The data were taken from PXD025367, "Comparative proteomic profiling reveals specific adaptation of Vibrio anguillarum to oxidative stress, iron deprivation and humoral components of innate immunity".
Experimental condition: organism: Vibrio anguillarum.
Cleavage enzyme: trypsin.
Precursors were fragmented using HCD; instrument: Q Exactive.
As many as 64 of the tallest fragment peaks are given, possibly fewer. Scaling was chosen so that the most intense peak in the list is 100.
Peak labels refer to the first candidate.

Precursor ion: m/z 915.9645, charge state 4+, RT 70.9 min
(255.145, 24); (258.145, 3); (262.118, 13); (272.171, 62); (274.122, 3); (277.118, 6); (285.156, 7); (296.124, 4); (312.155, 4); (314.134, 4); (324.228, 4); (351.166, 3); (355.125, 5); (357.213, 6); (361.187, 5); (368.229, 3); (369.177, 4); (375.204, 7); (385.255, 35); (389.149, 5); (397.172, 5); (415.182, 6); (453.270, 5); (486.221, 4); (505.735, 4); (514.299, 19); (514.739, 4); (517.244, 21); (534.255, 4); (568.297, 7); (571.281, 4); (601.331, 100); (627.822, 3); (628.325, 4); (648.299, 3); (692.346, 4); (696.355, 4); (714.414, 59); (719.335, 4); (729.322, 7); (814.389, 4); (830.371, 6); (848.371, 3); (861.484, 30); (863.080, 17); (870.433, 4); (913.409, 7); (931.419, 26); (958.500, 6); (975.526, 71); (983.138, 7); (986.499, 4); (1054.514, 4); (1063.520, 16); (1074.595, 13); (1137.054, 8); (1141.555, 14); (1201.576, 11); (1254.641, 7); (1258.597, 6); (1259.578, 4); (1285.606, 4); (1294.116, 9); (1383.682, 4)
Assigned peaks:
* 272.171 = y_2
* 385.255 = y_3
* 514.299 = y_4
* 601.331 = y_5
* 714.414 = y_6
* 861.484 = y_7
* 975.526 = y_8
* 1074.595 = y_9
* 357.213 = b_3
* 517.244 = b_4
* 729.322 = b_6
* 830.371 = b_7
* 931.419 = b_8
* 514.739 = b_9 2+
* 1141.555 = b_10
* 571.281 = b_10 2+
* 1254.641 = b_11
* 627.822 = b_11 2+
* 1383.682 = b_12
* 692.346 = b_12 2+
* 870.433 = b_15 2+
* 1063.520 = b_18 2+
* 1137.054 = b_19 2+
* 1201.576 = b_20 2+
* 1258.597 = b_21 2+
* 1294.116 = b_22 2+
* 863.080 = b_22 3+
* 983.138 = b_25 3+
* 255.145 = y_2-NH3
* 368.229 = y_3-NH3
* 958.500 = y_8-NH3
* 913.409 = b_8-H2O
* 505.735 = b_9-H2O 2+
* 1054.514 = b_18-H2O 2+
* 1285.606 = b_22-NH3 2+
* 258.145 = internal-EK
* 262.118 = internal-NF
* 274.122 = internal-LC(cam)
* 277.118 = internal-EF
* 285.156 = internal-NAV
* 296.124 = internal-PDT-H2O
* 314.134 = internal-PDT
* 324.228 = internal-PLL
* 361.187 = internal-VNF
* 375.204 = internal-NFI
* 389.149 = internal-DLC(cam)
* 415.182 = internal-PDTT
* 453.270 = internal-PLLE
* 486.221 = internal-LEDQ
* 534.255 = internal-EKEF
* 568.297 = internal-PLLED
* 696.355 = internal-PLLEDQ
* 628.325 = b_11 2+ 13C
Top candidate: KDLC(cam)PDTTPLLEDQIEKEFENAVNFISEIPR [very strong, 99%]
Elemental formula: C161H254N40O55S; Intensity explained: 94%; Backbone bonds with an ion: 22 of 30; Precursor neutral mass: 3659.829 Da